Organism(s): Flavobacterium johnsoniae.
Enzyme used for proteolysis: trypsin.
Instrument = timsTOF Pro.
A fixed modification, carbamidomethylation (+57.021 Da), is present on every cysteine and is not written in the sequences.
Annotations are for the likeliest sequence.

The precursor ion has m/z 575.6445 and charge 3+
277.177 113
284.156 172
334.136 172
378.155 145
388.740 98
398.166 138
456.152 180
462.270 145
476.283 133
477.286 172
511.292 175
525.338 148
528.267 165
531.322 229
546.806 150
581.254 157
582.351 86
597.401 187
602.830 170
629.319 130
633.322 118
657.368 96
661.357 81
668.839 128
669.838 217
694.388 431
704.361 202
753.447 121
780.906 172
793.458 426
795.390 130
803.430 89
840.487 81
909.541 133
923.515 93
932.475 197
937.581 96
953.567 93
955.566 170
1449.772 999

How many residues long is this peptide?
14 residues in total.

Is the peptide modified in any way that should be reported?
No, none to report.

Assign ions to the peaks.
531.322: y4+; 694.388: y5+ +Y; 793.458: y6+ +V; 511.292: y8++ +VE; 546.806: y9++ +A; 668.839: y11++ +DE; 1449.772: y12+ +L; 633.322: b5+; 704.361: b6+ +A; 803.430: b7+ +V; 932.475: b8+ +E

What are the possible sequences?
FKLDEAVEVYDKLR, probability 0.99
Another precursor seems to contribute: VVLSLDLPPAK/2 at m/z 576.35, with 525.338: y5+; 753.447: y7+; 840.487: y8+; 953.567: y9+